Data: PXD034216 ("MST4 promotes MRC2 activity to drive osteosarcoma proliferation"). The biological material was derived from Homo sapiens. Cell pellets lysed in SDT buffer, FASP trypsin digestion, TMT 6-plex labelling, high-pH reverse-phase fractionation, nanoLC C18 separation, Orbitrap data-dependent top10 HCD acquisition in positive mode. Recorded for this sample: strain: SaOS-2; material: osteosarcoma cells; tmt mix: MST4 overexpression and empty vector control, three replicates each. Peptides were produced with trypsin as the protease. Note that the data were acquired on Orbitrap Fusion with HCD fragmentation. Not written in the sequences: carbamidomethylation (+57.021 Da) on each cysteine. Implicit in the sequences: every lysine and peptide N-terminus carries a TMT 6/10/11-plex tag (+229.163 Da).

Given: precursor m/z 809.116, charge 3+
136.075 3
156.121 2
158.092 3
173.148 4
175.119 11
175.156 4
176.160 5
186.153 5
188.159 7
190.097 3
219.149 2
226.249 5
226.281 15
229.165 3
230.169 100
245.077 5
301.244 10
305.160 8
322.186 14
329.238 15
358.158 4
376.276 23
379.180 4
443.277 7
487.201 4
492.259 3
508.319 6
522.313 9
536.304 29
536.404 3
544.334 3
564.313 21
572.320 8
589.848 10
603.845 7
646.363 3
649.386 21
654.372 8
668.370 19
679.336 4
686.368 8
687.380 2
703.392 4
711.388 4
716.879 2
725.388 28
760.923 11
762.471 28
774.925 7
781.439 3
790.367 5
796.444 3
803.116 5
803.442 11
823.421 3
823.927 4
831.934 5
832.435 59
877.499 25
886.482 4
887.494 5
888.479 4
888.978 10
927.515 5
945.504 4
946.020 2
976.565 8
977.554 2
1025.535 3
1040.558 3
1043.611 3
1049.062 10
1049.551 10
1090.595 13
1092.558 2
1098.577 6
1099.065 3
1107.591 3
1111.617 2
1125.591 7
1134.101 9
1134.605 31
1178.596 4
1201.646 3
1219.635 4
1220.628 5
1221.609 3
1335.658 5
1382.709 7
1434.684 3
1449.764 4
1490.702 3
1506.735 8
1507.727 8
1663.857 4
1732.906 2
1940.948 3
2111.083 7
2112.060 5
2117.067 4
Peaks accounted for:
* 376.276 = y1 +K
* 536.304 = y2 +C
* 649.386 = y3 +L
* 762.471 = y4 +L
* 877.499 = y5 +D
* 976.565 = y6 +V
* 1090.595 = y7 +N
* 1219.635 = y8 +E
* 1382.709 = y9 +Y
* 927.515 = y11²⁺ +NK
* 1049.062 = y13²⁺ +NE
* 329.238 = b1 +V
* 443.277 = b2 +N
* 572.320 = b3 +E
* 686.368 = b4 +N
* 1043.611 = b5 +K
* 522.313 = b5²⁺
* 603.845 = b6²⁺ +Y
* 668.370 = b7²⁺ +E
* 1449.764 = b8 +N
* 725.388 = b8²⁺
* 774.925 = b9²⁺ +V
* 1663.857 = b10 +D
* 832.435 = b10²⁺
* 888.978 = b11²⁺ +L
* 945.504 = b12²⁺ +L
* 1025.535 = b13²⁺ +C
* 1201.646 = y8-H2O
* 716.879 = b8-NH3²⁺
* 823.421 = b10-H2O²⁺
* 823.927 = b10-NH3²⁺
* 301.244 = a1
* 544.334 = a3
* 803.116 = prec-H2O³⁺
* 803.442 = prec-NH3³⁺
* 136.075 = immonium Y
* 230.169 = cleaved tag
* 1220.628 = y8 isotope
Proposed peptide: VNENKYENVDLLCK (very high)
Explained intensity: 60% | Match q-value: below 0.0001 | Protein: Protein diaphanous homolog 3 (DIAPH3, Q9NSV4) | Protein's organism: Homo sapiens | Order not fixed by the main ion series: none